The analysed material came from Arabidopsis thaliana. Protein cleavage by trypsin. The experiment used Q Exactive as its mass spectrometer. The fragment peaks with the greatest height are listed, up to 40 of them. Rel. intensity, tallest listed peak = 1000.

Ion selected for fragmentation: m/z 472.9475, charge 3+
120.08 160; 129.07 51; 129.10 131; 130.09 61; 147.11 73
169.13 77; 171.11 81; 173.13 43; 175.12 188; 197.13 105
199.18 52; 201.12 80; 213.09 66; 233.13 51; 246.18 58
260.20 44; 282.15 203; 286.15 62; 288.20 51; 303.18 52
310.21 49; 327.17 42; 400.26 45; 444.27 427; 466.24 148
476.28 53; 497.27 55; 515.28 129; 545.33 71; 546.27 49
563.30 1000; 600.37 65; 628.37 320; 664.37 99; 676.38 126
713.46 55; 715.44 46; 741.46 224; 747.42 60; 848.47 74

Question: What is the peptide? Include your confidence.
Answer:
  KASLDILLPYQR (almost certain)

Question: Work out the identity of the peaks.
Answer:
563.30,y4
628.37,b6
741.46,b7
282.15,y4^2
175.12,y1
466.24,y3
515.28,b5
676.38,y5
201.12,internal SL
600.37,a6
286.15,y2-NH3
713.46,a7
497.27,b5-H2O
303.18,y2
546.27,y4-NH3
400.26,b4
173.13,internal SL-CO

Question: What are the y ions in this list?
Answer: y1, y2, y3, y4 and y5.

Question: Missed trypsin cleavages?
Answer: 1 found, after K1.

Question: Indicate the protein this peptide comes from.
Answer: Pyruvate, phosphate dikinase 1, chloroplastic (PPDK, O23404), residues 678 to 689 (shared; other genes: 3).

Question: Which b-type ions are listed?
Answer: b4, b5, b6 and b7.